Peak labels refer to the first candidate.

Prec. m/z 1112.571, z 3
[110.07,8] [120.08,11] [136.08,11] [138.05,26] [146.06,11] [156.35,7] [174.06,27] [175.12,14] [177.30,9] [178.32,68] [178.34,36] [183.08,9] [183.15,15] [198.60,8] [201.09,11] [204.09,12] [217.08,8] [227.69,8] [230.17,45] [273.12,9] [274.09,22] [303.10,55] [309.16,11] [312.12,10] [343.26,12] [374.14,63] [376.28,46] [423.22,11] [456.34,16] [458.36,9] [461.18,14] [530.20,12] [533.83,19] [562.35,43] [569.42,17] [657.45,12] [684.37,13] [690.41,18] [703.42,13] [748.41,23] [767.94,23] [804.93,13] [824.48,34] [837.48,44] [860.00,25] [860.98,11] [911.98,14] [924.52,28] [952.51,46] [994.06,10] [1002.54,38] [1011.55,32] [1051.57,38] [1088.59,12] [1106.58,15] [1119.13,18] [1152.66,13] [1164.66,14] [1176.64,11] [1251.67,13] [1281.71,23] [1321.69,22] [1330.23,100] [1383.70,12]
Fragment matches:
376.28 y1 +K[TMT6plex]
562.35 y2 +W
690.41 y3 +Q
837.48 y4 +F
952.51 y5 +D
1051.57 y6 +V
1164.66 y7 +L
1119.13 y15++
1176.64 y16++ +D
1281.71 y18++ +PL
1330.23 y19++ +P
174.06 b1 +[Acetyl]-M
303.10 b2 +E
374.14 b3 +A
146.06 a1
1106.58 prec-H2O+++
201.09 internal EA
217.08 internal SE
423.22 internal PPLD
120.08 Imm-F
230.17 cleaved tag
First choice: [Acetyl]-MEASSEPPLDAK[TMT6plex]SDVTNQLVDFQWK[TMT6plex], probability 99%
Mods: acetylation on the N-terminus, a TMT 6/10/11-plex tag on K12 and a TMT 6/10/11-plex tag on K25
Theoretical neutral mass: 3334.6797 Da
Matched intensity: 47%
Cleavages seen: 14 of 24
Protein: COMM domain-containing protein 6 (COMMD6, Q7Z4G1)
Species: Homo sapiens
Neutral mass: 3334.691 Da

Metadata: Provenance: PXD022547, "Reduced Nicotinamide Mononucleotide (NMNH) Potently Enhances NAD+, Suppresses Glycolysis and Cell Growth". Sample: Homo sapiens. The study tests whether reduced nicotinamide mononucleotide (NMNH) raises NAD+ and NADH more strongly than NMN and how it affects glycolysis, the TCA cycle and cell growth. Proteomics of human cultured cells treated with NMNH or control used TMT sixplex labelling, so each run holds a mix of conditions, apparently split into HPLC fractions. The sample: material: cultured cells. The protein sample was treated with trypsin for digestion. Fragmentation was carried out by HCD, with Orbitrap Fusion Lumos as the instrument.